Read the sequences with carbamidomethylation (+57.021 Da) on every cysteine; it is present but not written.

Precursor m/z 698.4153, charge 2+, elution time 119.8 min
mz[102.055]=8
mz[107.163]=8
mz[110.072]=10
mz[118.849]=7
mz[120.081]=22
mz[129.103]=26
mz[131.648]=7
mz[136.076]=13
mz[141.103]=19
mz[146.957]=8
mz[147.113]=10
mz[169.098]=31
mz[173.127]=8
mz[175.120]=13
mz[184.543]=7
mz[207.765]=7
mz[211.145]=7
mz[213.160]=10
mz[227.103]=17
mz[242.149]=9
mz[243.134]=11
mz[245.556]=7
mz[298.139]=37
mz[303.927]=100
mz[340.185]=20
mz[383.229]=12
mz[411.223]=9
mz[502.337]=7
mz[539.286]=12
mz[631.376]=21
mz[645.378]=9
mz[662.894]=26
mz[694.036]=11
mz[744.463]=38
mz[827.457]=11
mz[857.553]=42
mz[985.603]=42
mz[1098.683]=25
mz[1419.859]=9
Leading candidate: APELQLLETLLR (almost certain)
Calculated mass: 1394.8133 Da
Precursor error: +2.0 ppm
Bond coverage: 9 of 11
Fragment matches: y1 = 175.120, y4 = 502.337, y5 = 631.376, y6 = 744.463, y7 = 857.553, y8 = 985.603, y9 = 1098.683, y11^2 = 662.894, b2 = 169.098, b3 = 298.139, b4 = 411.223, b5 = 539.286, a2 = 141.103, a4 = 383.229, int PE = 227.103, int LQ = 242.149, int EL = 243.134, int PEL = 340.185, Imm-E = 102.055

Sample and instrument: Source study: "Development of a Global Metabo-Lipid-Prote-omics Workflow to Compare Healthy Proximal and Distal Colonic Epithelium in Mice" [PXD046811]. The sample under study is from Mus musculus. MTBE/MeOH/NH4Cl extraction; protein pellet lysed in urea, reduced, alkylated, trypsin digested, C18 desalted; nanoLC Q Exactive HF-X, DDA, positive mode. Cleavage enzyme: trypsin. MS2 spectra: HCD, acquired on Q Exactive HF-X.